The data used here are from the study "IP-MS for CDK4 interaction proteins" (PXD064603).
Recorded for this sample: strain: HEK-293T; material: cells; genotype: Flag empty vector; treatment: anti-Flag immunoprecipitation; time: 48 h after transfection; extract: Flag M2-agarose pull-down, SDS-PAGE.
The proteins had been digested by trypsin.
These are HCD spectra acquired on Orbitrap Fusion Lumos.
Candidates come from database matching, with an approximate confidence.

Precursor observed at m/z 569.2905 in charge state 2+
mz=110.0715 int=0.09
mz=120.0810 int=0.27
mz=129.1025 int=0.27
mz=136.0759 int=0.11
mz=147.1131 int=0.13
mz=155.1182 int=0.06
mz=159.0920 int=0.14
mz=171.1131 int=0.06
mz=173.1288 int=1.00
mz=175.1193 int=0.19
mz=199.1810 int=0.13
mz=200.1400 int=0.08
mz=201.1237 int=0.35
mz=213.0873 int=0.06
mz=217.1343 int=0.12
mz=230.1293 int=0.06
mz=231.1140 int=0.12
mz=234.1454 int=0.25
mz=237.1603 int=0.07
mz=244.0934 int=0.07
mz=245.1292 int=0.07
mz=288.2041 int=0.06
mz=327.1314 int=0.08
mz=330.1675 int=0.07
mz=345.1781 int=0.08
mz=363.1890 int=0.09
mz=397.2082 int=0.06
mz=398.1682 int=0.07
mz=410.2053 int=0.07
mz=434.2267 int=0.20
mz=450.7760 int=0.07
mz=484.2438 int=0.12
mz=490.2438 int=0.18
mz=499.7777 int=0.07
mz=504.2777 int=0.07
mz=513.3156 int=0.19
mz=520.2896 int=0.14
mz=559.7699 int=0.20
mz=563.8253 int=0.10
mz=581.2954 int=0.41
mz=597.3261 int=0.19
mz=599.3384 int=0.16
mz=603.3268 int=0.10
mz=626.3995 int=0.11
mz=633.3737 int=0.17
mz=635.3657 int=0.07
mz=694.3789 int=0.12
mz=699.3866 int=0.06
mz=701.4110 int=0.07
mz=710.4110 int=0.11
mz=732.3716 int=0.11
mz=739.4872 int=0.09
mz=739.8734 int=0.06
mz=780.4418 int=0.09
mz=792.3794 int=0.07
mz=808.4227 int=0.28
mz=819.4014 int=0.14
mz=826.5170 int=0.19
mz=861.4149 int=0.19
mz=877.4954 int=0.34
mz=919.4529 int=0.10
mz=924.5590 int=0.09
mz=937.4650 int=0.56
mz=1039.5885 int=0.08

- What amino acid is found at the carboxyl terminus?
  Lysine [K].

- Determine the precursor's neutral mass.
  Result 1136.566 Da; calc: (m/z − 1.00728) × 2.

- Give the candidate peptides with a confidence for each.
  1. SLENIFAESK (0.90)

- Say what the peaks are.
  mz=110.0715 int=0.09 unknown
mz=120.0810 int=0.27 immonium F
mz=129.1025 int=0.27 y1-H2O
mz=136.0759 int=0.11 unknown
mz=147.1131 int=0.13 y1
mz=155.1182 int=0.06 unknown
mz=159.0920 int=0.14 unknown
mz=171.1131 int=0.06 unknown
mz=173.1288 int=1.00 a2
mz=175.1193 int=0.19 unknown
mz=199.1810 int=0.13 unknown
mz=200.1400 int=0.08 unknown
mz=201.1237 int=0.35 b2
mz=213.0873 int=0.06 unknown
mz=217.1343 int=0.12 unknown
mz=230.1293 int=0.06 unknown
mz=231.1140 int=0.12 unknown
mz=234.1454 int=0.25 y2
mz=237.1603 int=0.07 unknown
mz=244.0934 int=0.07 int. EN
mz=245.1292 int=0.07 unknown
mz=288.2041 int=0.06 unknown
mz=327.1314 int=0.08 unknown
mz=330.1675 int=0.07 b3
mz=345.1781 int=0.08 y3-H2O
mz=363.1890 int=0.09 y3
mz=397.2082 int=0.06 unknown
mz=398.1682 int=0.07 unknown
mz=410.2053 int=0.07 unknown
mz=434.2267 int=0.20 y4
mz=450.7760 int=0.07 unknown
mz=484.2438 int=0.12 unknown
mz=490.2438 int=0.18 unknown
mz=499.7777 int=0.07 unknown
mz=504.2777 int=0.07 unknown
mz=513.3156 int=0.19 unknown
mz=520.2896 int=0.14 unknown
mz=559.7699 int=0.20 unknown
mz=563.8253 int=0.10 unknown
mz=581.2954 int=0.41 y5
mz=597.3261 int=0.19 unknown
mz=599.3384 int=0.16 unknown
mz=603.3268 int=0.10 unknown
mz=626.3995 int=0.11 unknown
mz=633.3737 int=0.17 unknown
mz=635.3657 int=0.07 unknown
mz=694.3789 int=0.12 y6
mz=699.3866 int=0.06 unknown
mz=701.4110 int=0.07 unknown
mz=710.4110 int=0.11 unknown
mz=732.3716 int=0.11 unknown
mz=739.4872 int=0.09 unknown
mz=739.8734 int=0.06 unknown
mz=780.4418 int=0.09 unknown
mz=792.3794 int=0.07 unknown
mz=808.4227 int=0.28 y7
mz=819.4014 int=0.14 unknown
mz=826.5170 int=0.19 unknown
mz=861.4149 int=0.19 unknown
mz=877.4954 int=0.34 unknown
mz=919.4529 int=0.10 y8-H2O
mz=924.5590 int=0.09 unknown
mz=937.4650 int=0.56 y8
mz=1039.5885 int=0.08 unknown

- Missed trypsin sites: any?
  Missed sites: 0.

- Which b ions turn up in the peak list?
  b2 and b3.

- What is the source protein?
  Kinesin-like protein KIF14 (KIF14, Q15058), residues 1466 to 1475.

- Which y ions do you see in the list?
  y1, y2, y3, y4, y5, y6, y7 and y8.